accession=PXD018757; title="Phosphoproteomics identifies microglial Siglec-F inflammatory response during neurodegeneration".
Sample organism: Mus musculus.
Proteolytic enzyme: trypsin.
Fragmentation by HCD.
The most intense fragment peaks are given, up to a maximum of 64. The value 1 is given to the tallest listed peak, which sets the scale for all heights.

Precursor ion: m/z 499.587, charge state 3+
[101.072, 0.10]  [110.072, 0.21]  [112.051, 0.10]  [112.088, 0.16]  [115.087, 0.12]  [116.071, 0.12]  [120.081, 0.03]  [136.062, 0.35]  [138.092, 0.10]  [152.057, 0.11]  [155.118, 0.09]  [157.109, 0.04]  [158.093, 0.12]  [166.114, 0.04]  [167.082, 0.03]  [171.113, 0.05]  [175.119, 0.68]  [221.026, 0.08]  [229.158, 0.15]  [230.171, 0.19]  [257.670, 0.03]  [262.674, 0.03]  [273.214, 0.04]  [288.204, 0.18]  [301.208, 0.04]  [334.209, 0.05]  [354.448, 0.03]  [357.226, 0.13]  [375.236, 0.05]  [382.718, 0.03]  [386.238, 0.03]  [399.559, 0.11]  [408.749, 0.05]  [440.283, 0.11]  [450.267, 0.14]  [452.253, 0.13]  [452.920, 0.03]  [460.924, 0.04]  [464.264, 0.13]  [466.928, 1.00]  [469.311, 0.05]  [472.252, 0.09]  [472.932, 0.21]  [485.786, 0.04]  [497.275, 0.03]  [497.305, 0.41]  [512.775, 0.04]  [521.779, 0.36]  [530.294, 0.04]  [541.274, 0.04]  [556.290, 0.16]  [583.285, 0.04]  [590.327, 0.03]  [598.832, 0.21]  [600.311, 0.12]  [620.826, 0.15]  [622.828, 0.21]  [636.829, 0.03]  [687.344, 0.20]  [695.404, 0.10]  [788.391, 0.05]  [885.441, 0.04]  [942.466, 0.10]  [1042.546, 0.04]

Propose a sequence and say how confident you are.
[TMT6plex]-ARGPTSQDS[Phospho]IR
Confidence: secure, 99%

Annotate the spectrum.
175.119 [y1], 288.204 [y2], 301.208 [b1], 229.158 [b2++], 257.670 [b3++], 464.264 [b7++], 1042.546 [b8], 521.779 [b8++], 157.109 [y1-H2O], 158.093 [y1-NH3], 357.226 [y3-H3PO4], 472.252 [y4-H3PO4], 600.311 [y5-H3PO4], 687.344 [y6-H3PO4], 788.391 [y7-H3PO4], 885.441 [y8-H3PO4], 942.466 [y9-H3PO4], 440.283 [b2-NH3], 497.305 [b3-NH3], 695.404 [b5-NH3], 512.775 [b8-H2O++], 556.290 [b9-H3PO4++], 273.214 [a1], 466.928 [parent-H3PO4+++], 101.072 [immonium Q], 112.088 [immonium R-NH3], 230.171 [intact tag]